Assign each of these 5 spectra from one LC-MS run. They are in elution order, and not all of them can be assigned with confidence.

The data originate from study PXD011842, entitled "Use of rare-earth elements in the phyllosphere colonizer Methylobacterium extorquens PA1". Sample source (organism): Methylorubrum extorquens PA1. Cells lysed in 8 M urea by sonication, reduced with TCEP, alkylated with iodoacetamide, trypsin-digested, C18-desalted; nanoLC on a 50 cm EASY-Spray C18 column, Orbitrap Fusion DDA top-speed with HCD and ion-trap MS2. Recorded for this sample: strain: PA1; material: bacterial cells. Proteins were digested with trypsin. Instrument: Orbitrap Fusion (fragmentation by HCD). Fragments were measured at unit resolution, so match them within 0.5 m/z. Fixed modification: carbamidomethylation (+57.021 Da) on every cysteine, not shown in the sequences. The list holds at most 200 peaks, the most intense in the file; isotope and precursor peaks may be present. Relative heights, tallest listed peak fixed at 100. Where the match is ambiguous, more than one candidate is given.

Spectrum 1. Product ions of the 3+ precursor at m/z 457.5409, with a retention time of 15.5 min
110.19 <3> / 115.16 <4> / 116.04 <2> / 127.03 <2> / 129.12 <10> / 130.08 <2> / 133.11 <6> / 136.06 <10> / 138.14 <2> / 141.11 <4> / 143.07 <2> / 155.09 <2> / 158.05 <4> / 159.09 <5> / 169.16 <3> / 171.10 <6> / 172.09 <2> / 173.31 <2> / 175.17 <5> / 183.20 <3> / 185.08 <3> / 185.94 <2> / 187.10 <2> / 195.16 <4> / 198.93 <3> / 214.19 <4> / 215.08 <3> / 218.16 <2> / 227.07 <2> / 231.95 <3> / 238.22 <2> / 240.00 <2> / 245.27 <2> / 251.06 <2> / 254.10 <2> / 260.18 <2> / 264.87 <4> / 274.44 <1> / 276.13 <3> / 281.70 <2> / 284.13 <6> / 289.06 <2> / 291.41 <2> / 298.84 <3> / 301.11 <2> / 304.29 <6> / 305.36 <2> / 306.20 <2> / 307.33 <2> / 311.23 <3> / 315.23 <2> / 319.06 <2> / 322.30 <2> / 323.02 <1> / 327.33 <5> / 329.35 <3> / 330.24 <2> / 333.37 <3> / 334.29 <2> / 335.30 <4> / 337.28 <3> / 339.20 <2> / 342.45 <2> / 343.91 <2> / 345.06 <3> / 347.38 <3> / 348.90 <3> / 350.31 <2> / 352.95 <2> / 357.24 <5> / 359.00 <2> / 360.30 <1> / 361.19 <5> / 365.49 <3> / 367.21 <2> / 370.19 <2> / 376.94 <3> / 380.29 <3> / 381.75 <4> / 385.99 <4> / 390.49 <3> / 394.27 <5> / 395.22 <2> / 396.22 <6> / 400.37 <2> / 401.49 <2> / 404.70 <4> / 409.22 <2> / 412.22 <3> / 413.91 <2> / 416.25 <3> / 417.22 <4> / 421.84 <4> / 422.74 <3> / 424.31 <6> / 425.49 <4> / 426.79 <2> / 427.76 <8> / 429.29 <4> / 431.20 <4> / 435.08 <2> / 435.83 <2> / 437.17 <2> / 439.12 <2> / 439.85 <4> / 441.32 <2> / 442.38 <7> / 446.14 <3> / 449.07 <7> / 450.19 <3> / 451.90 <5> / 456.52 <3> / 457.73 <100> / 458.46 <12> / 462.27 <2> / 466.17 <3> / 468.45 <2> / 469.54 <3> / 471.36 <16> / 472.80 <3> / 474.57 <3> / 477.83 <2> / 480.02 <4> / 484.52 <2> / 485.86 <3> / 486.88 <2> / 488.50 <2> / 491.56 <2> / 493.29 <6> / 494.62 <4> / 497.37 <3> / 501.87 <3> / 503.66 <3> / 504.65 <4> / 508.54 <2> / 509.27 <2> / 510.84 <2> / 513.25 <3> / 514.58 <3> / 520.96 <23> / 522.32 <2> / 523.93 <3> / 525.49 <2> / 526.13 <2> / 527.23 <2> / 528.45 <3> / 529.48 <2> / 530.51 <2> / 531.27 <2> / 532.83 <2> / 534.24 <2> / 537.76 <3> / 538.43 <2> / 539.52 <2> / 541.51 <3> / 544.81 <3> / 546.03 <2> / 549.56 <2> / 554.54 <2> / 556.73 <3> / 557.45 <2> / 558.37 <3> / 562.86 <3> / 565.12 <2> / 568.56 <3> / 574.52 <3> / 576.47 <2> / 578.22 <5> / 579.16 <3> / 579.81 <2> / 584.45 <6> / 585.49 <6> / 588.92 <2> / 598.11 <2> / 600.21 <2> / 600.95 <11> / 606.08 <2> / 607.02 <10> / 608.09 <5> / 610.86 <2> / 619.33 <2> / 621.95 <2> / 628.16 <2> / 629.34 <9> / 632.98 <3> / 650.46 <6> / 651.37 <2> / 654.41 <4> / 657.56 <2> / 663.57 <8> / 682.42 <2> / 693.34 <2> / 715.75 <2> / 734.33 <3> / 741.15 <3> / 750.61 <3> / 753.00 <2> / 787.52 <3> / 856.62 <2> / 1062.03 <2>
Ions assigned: no ion series assigned
Possible sequences: none found
Observed mass: 1369.601 Da

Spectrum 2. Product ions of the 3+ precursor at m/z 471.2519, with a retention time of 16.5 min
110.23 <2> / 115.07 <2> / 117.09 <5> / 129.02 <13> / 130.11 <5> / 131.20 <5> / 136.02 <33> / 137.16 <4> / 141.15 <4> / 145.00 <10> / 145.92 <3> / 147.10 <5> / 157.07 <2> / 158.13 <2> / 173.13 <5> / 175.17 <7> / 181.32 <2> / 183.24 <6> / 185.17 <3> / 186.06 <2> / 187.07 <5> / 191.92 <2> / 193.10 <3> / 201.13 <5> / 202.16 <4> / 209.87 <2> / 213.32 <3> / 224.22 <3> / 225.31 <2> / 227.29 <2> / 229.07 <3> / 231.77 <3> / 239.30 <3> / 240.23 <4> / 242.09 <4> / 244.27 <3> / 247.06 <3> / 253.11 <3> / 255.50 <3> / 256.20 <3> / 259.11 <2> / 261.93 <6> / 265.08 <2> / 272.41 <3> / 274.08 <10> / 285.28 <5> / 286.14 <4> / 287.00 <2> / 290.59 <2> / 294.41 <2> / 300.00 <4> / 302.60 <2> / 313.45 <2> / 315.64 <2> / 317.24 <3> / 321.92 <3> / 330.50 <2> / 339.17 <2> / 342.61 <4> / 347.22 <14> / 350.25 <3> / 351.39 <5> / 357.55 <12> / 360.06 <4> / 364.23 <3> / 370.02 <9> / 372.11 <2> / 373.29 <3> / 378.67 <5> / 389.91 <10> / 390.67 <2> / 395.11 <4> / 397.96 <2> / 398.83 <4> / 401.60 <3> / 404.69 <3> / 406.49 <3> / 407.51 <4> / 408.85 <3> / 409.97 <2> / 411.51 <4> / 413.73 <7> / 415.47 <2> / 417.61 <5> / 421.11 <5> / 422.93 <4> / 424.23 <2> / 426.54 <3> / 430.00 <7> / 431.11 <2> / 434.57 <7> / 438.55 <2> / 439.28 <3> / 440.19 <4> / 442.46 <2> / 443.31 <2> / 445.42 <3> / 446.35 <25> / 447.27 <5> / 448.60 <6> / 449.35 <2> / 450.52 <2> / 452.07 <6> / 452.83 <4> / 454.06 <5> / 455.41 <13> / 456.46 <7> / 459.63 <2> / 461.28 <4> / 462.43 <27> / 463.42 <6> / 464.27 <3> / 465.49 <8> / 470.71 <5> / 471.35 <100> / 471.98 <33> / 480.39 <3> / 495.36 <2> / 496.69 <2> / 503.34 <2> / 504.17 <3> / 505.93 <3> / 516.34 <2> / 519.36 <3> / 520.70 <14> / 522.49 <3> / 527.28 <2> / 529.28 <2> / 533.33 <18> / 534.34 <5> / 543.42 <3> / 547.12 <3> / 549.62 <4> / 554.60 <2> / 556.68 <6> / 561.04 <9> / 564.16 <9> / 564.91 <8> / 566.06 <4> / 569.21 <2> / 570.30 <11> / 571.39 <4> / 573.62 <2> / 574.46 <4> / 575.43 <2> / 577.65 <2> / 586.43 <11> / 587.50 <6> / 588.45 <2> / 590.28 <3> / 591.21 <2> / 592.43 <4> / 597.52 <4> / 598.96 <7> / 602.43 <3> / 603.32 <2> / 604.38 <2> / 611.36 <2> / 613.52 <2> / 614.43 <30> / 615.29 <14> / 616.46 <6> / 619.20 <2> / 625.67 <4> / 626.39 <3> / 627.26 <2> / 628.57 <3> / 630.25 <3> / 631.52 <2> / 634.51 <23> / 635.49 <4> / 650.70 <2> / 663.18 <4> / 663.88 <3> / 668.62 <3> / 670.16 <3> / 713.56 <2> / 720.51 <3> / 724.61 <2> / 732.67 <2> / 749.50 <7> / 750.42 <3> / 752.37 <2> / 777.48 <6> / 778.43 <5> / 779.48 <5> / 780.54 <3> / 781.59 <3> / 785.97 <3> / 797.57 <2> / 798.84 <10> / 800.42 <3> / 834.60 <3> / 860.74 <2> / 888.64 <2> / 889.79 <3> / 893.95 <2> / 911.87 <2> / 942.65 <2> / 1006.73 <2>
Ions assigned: no ion series assigned
Possible sequences: unknown
Observed mass: 1410.734 Da

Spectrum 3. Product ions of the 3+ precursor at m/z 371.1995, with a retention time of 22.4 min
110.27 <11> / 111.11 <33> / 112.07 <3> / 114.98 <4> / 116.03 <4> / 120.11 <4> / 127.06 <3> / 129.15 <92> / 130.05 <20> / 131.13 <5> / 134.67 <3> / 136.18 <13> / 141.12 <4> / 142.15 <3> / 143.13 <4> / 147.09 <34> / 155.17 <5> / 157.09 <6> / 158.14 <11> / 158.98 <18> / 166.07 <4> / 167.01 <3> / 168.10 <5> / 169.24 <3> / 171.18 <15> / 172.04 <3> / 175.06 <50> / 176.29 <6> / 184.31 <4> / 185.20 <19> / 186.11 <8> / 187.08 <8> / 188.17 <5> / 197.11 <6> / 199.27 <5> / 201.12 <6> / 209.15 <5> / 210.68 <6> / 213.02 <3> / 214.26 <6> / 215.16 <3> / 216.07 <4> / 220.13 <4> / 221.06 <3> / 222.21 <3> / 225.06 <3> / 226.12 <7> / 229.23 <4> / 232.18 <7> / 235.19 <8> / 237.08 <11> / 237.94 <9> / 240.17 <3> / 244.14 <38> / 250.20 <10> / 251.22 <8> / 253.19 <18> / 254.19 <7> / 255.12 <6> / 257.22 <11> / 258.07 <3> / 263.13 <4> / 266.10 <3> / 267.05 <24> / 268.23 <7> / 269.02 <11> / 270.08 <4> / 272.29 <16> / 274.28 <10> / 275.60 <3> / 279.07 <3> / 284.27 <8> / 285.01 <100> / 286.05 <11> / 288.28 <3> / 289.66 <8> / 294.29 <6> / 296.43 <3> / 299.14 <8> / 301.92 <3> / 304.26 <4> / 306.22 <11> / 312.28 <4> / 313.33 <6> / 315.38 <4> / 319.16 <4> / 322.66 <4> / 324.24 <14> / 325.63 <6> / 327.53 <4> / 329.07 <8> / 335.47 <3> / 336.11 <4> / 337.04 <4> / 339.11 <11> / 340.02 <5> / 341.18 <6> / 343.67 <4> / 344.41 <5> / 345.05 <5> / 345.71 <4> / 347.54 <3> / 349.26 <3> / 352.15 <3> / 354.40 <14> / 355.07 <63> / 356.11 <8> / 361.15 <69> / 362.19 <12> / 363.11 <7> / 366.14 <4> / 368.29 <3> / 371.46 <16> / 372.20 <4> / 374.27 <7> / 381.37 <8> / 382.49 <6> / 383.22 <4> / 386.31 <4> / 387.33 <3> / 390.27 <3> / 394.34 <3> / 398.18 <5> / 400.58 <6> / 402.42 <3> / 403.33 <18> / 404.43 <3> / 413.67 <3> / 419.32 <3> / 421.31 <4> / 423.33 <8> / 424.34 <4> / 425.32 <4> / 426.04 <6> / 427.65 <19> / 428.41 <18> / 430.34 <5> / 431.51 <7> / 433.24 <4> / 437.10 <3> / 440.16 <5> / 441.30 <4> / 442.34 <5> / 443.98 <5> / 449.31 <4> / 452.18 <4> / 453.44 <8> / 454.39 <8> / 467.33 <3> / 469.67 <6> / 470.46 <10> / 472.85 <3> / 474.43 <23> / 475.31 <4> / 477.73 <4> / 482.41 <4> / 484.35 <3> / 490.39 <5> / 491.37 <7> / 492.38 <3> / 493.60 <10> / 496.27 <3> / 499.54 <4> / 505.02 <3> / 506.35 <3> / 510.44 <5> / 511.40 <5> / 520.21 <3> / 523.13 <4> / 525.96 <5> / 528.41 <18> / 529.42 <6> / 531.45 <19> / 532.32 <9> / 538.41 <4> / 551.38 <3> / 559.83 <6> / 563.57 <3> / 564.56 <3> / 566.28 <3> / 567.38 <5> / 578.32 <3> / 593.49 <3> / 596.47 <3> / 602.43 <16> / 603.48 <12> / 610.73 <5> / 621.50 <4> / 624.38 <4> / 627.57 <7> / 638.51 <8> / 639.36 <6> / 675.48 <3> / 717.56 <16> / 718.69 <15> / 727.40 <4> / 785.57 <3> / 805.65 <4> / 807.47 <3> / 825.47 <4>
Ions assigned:
y1 175.06
y2 274.28
y3 361.15
y4 474.43
y5 531.45
y6 602.43
y7 717.56
y8^2 427.65
b7 638.51
y1-NH3 158.14
y2-NH3 or y5-H2O^2 257.22
immonium H 110.27
y3+i 362.19
y4+i 475.31
Possible sequences: {"ASVHDAGISVR": "fairly high"}
Chemical formula: C46H78N16O16; Cleavages seen: 8 of 10; Protein's organism: Methylorubrum extorquens; Observed mass: 1110.577 Da

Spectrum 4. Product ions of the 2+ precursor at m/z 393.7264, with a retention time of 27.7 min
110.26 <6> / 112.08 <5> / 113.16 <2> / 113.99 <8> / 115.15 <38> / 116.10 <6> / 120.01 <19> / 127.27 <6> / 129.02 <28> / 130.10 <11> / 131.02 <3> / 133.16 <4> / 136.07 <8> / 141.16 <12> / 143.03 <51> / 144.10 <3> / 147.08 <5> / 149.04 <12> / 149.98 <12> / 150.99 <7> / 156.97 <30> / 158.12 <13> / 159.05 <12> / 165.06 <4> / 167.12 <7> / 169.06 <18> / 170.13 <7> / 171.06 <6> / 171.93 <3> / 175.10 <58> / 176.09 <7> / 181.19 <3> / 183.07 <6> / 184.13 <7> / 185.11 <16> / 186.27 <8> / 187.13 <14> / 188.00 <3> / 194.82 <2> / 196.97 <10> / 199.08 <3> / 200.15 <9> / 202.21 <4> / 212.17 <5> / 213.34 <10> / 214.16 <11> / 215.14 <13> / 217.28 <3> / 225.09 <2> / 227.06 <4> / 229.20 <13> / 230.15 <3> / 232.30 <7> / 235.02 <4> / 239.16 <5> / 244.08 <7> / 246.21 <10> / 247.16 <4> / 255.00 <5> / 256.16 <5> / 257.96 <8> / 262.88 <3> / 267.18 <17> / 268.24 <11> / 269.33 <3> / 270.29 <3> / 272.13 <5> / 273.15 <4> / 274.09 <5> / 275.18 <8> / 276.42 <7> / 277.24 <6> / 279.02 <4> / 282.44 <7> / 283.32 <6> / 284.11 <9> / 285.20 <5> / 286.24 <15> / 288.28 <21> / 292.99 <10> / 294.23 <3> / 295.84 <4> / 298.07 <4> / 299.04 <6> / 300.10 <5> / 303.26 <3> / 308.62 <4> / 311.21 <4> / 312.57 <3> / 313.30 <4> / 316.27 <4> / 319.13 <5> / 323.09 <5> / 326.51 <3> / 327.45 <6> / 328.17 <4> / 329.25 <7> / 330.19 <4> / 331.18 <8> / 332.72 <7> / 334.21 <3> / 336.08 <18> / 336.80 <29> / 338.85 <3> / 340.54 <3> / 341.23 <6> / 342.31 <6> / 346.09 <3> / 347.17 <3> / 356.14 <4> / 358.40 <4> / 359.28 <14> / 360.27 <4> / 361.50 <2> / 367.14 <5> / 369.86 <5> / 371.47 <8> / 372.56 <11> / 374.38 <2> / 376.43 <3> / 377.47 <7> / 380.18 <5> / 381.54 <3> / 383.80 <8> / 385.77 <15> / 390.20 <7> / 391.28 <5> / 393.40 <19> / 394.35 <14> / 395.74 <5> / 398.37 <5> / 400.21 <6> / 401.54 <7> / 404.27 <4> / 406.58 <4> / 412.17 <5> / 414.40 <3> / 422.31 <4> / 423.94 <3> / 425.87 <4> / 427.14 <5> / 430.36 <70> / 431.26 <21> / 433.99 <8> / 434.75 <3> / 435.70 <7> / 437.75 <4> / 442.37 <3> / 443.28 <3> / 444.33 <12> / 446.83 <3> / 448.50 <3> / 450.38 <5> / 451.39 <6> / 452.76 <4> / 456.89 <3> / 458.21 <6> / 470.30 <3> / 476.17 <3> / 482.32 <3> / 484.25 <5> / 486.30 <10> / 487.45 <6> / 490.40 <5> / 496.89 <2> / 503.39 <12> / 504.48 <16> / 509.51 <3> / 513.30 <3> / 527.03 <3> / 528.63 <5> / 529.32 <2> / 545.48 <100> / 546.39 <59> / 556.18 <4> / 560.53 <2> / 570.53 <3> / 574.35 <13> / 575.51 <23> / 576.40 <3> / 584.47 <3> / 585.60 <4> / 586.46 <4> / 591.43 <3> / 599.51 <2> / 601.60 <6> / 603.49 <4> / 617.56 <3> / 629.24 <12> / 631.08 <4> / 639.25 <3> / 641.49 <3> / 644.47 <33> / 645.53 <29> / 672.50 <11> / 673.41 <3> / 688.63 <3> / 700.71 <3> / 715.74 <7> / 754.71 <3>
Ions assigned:
y1 175.10
y2 246.21
y3 359.28
y4 430.36
y5 545.48
y6 644.47
b2 143.03
y2-NH3 229.20
a2 115.15
a3 214.16
y3+i 360.27
y4+i 431.26
Possible sequences: {"AAVDALAR": "high"}
Chemical formula: C33H59N11O11; Cleavages seen: 6 of 7; Protein's organism: Methylorubrum extorquens; Observed mass: 785.438 Da

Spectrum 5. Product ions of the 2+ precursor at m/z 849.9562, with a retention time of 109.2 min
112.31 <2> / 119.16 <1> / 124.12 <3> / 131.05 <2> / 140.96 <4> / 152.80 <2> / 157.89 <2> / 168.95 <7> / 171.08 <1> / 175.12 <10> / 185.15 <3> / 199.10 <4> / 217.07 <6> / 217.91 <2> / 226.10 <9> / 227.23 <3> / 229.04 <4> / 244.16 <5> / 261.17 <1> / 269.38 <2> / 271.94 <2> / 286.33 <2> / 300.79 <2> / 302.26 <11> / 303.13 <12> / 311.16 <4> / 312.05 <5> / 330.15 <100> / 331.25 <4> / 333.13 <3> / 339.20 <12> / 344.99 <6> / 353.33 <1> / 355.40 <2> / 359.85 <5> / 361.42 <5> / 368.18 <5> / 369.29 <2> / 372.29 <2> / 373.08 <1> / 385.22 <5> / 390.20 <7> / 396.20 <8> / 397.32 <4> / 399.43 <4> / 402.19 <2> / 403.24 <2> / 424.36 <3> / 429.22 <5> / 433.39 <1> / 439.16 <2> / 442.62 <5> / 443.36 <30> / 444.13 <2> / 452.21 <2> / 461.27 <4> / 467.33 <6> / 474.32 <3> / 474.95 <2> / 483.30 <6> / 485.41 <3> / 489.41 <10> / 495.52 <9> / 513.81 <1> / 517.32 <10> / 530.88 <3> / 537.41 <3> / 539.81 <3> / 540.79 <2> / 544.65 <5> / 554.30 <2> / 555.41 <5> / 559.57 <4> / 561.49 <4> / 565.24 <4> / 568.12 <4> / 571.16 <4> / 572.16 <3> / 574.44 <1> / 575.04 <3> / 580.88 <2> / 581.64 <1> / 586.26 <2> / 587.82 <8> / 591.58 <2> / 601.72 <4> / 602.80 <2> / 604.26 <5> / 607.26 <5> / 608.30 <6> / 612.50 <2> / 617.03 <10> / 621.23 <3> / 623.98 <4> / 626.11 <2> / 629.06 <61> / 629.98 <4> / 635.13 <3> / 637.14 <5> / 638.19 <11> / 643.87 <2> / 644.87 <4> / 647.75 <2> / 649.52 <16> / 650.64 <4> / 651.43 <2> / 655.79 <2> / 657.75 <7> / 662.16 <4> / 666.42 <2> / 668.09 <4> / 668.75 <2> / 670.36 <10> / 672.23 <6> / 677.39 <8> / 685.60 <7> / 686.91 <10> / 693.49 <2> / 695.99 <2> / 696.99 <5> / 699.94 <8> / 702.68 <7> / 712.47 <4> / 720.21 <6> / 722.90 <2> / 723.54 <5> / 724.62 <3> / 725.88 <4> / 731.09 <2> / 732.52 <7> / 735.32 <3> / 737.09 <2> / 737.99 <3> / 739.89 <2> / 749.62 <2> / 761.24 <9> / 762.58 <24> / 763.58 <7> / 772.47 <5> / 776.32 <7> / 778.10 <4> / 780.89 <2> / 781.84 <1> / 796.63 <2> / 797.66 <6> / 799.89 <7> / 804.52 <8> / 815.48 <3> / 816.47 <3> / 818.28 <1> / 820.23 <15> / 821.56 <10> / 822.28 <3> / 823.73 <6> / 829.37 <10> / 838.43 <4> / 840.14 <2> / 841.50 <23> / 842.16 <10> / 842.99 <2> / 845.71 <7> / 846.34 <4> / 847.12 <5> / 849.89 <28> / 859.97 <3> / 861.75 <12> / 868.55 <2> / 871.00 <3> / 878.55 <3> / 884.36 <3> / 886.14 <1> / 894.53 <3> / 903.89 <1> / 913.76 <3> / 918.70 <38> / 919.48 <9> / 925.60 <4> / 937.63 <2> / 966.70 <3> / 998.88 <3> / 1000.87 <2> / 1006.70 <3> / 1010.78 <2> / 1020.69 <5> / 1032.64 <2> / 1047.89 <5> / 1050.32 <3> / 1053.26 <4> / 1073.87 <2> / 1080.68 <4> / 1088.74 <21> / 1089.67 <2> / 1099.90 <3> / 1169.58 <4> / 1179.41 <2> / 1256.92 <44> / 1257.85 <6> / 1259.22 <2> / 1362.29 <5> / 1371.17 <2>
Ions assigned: no ion series assigned
Possible sequences: unassigned
Observed mass: 1697.898 Da